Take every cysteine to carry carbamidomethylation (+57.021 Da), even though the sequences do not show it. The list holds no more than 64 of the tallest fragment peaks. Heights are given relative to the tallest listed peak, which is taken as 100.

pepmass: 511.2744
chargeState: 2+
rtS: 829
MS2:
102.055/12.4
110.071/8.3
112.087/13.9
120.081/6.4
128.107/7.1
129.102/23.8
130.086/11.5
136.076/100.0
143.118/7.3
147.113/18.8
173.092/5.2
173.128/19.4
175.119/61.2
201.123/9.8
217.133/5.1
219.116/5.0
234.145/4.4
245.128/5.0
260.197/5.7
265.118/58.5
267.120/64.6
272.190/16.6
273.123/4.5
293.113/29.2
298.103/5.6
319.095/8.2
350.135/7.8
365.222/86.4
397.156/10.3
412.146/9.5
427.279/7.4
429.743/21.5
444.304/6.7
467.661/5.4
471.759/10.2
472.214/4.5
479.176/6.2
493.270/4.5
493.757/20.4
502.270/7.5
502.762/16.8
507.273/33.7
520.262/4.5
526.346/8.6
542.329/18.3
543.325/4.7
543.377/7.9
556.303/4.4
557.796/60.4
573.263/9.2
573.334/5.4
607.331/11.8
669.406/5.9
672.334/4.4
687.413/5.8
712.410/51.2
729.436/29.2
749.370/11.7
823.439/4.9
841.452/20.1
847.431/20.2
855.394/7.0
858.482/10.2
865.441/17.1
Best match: YEGEVIRR
Confidence: 0.99
Modified residues: none
Elemental formula: C44H72N14O14
Precursor error: -1.0 ppm
Intensity explained: 55%
Protein's organism: Streptomyces albidoflavus
Order not fixed by the main ion series: I6-R7
Peak annotations: 102.06 imm(E), 112.09 imm(R-NH3), 136.08 imm(Y), 175.12 y1, 265.12 a2, 272.19 y4(2+), 293.11 b2, 350.14 b3, 365.22 y6(2+), 427.28 y3-NH3, 429.74 y7(2+), 444.30 y3, 479.18 b4, 502.27 prec-H2O(2+), 502.76 prec-NH3(2+), 526.35 y4-NH3, 543.38 y4, 712.41 y6-NH3, 729.44 y6, 841.45 y7-NH3, 847.43 b7, 858.48 y7

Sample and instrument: Proteolytic enzyme: trypsin. The spectra come from Orbitrap Exploris 480, and fragmentation was by HCD.